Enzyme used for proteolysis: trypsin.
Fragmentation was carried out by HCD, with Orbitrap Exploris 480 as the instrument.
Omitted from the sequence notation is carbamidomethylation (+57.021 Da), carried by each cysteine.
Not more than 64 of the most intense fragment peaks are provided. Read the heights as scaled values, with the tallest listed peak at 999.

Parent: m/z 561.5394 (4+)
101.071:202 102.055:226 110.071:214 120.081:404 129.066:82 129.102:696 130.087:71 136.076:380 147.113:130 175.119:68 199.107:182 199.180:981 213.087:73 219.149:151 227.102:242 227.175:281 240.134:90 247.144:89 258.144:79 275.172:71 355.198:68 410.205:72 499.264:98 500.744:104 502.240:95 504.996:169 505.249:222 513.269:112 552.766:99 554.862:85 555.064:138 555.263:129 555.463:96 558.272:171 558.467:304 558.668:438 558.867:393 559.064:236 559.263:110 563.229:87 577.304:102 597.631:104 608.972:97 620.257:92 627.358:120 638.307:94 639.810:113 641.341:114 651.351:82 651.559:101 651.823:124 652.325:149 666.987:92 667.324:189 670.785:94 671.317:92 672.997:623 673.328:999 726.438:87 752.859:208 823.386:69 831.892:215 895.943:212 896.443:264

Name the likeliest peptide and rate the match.
  LLPEKGTPEYEEMVKSHQK (almost certain)

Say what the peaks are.
101.071 immonium Q; 102.055 immonium E; 110.071 immonium H; 129.102 y1-H2O; 130.087 y1-NH3; 136.076 immonium Y; 147.113 y1; 199.180 a2; 227.175 b2; 258.144 y2-NH3; 275.172 y2; 355.198 y6-NH3++; 499.264 y4; 502.240 y12+++; 504.996 y17++++; 505.249 y17++++ iso1; 513.269 internal PEKGT; 558.272 y9++; 597.631 y15+++; 627.358 y5; 639.810 y10++; 672.997 y17+++; 673.328 y17+++ iso1; 752.859 y12++; 823.386 y14-NH3++; 831.892 y14++; 895.943 y15++; 896.443 y15++ iso1